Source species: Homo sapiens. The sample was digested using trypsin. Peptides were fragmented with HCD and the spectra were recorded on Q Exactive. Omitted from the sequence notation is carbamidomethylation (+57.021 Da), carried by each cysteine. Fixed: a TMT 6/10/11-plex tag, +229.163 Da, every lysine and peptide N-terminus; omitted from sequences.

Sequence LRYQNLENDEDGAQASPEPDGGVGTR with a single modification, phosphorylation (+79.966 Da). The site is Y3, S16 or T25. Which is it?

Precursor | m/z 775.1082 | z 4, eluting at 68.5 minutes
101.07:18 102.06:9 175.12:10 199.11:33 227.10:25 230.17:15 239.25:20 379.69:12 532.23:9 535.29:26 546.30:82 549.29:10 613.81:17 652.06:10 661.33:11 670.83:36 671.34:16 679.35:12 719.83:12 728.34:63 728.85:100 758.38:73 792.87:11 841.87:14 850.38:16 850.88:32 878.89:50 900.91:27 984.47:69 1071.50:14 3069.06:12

The modified site is Y3, giving LRY[Phospho]QNLENDEDGAQASPEPDGGVGTR. Placement on Y3 fits b8++ at 670.83, b9++ at 728.34 and b12++ at 878.89; placement on S16 does not. y6+ at 546.30, b9++ at 728.34 and y8+ at 758.38 can be explained by Y3 but not by T25.

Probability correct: 99%
Fragment annotation: {"728.85": "b9++ isotope", "546.30": "y6+", "758.38": "y8+", "728.34": "b9++", "878.89": "b12++", "670.83": "b8++", "199.11": "internal PE-CO", "850.88": "b11++ isotope", "227.10": "internal PE", "101.07": "Imm-Q", "613.81": "b7++", "850.38": "b11++", "230.17": "whole tag", "841.87": "b11-NH3++", "1071.50": "y11+", "379.69": "y8++", "719.83": "b9-NH3++", "792.87": "b10++", "661.33": "y7+", "549.29": "b6++", "175.12": "y1+", "102.06": "Imm-E"}